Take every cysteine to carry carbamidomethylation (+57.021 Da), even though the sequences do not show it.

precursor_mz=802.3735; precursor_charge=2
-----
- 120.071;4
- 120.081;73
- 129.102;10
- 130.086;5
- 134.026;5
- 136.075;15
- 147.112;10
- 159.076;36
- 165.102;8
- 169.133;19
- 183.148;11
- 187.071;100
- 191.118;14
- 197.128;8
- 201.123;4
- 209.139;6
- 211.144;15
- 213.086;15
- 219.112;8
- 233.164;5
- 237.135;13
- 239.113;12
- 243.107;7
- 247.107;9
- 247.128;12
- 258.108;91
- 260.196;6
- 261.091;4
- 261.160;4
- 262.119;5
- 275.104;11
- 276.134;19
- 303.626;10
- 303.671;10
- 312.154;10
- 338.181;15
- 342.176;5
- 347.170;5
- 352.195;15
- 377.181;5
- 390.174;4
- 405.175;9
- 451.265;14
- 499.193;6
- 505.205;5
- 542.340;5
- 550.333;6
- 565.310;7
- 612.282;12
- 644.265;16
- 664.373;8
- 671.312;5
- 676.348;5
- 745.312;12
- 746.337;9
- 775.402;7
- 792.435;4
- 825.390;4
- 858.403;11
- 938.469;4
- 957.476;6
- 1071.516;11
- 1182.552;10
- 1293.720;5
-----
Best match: none found

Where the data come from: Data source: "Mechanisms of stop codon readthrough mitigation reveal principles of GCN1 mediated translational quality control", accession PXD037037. The study's record names Caenorhabditis elegans and Homo sapiens. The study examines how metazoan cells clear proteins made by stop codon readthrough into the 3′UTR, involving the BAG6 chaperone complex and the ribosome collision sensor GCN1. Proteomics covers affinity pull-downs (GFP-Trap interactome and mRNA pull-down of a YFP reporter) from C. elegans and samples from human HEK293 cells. The digesting enzyme was trypsin. Instrument and fragmentation method: Q Exactive HF, HCD.